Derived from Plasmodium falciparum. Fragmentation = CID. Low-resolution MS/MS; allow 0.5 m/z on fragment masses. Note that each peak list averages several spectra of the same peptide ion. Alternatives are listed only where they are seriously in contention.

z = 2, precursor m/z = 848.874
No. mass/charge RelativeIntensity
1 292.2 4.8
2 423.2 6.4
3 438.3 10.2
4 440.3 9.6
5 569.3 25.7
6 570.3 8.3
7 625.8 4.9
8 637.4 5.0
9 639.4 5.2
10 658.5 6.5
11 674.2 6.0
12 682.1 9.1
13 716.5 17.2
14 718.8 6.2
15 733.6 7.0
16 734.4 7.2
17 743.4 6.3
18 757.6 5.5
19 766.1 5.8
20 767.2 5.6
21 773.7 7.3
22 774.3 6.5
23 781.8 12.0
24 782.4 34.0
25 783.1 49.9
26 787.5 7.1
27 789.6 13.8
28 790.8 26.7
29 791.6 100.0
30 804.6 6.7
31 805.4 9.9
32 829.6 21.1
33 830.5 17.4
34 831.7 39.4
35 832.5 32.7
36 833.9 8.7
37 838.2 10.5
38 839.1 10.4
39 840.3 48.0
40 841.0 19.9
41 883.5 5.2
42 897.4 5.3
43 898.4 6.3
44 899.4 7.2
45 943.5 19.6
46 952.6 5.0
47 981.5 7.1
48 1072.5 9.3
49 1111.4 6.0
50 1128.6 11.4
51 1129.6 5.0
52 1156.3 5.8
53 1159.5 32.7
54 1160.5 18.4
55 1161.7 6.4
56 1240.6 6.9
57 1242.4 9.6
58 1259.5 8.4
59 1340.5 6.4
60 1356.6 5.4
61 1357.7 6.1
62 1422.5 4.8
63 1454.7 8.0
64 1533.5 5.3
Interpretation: NKNT[+79.9663]SENLFMYQK
Confidence: 85%
Other candidates: NKNTS[+79.9663]ENLFMYQK (confidence 15%)
Same sequence; the site is what is uncertain.
Share of listed intensity explained: 52% | Order taken from the database: Q12-K13
Peaks accounted for for the leading candidate: y3 = 438.3 | y4 = 569.3 | y5 = 716.5 | y6 = 829.6 | y7 = 943.5 | y8 = 1072.5 | y9 = 1159.5 | y10 = 1340.5 | y11 = 1454.7 | y12^2+ = 791.6 | b8 = 981.5 | b9 = 1128.6 | b10 = 1259.5 | b11 = 1422.5 | y11-H3PO4 = 1356.6 | y12-H2O^2+ = 783.1 | b4-H3PO4 = 440.3 | b8-H3PO4 = 883.5 | b9-NH3 = 1111.4 | b10-NH3 or y10-H3PO4 = 1242.4 | prec-H2O^2+ = 840.3 | y4 isotope = 570.3 | b9 isotope = 1129.6 | y9 isotope = 1160.5